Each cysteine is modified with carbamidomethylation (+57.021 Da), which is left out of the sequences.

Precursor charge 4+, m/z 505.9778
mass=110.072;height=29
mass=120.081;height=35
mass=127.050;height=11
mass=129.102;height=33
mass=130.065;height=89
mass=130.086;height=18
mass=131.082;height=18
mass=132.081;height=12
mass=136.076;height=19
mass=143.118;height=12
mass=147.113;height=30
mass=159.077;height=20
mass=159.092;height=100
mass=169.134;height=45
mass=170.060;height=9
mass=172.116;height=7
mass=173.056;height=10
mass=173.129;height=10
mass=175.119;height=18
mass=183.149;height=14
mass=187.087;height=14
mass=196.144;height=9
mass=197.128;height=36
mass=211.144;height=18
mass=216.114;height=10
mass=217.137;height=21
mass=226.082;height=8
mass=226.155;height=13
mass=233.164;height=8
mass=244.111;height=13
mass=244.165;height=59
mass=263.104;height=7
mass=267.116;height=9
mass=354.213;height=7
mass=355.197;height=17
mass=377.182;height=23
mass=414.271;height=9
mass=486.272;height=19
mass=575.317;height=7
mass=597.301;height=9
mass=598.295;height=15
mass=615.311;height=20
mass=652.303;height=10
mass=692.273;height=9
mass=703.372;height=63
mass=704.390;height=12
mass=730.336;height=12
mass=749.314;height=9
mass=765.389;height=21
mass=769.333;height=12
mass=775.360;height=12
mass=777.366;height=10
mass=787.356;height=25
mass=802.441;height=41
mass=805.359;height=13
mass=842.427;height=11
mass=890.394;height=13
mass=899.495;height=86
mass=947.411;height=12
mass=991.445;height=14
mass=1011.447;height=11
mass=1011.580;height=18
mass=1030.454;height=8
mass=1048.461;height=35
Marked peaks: y1 +K 147.113, y2 +P 244.165, y4 +NQ 486.272, y5 +E 615.311, y6 +D 730.336, y7 +G 787.356, y9 +GW 1030.454, b2 +TG 159.077, b7 692.273, b8 +L 805.359, b9 +W 991.445, b10 +G 1048.461, y1-H2O 129.102, y1-NH3 130.086, y2-H2O 226.155, y3-H2O 354.213, y3-NH3 355.197, y5-H2O 597.301, a2 131.082, a8 777.366, imm. H 110.072, imm. W 159.092
Best hit: TGDGSHHLWGWGDENQPK
Probability correct: 99%
Modified residues: none
Molecular formula: C88H121N27O29
Theoretical neutral mass: 2019.8824 Da
Mass error: -0.1 ppm
Source protein: Acyl-CoA Delta-9 desaturase (LOC118264952, A0A2H1V8Q0)
Residues: 322-339
Organism: Spodoptera frugiperda
Observed mass: 2019.882 Da

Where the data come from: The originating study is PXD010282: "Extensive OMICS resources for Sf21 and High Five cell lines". The study covers Spodoptera frugiperda and Trichoplusia ni. Sample conditions: strain: Sf21; material: cells; extract: tryptic peptides, high pH reversed-phase prefractionated; method: MaxQuant Andromeda peak list, HCD FTMS. Proteins were subjected to digestion with trypsin. Multiply charged fragments may be listed at their singly charged m/z, since the data were charge-deconvoluted.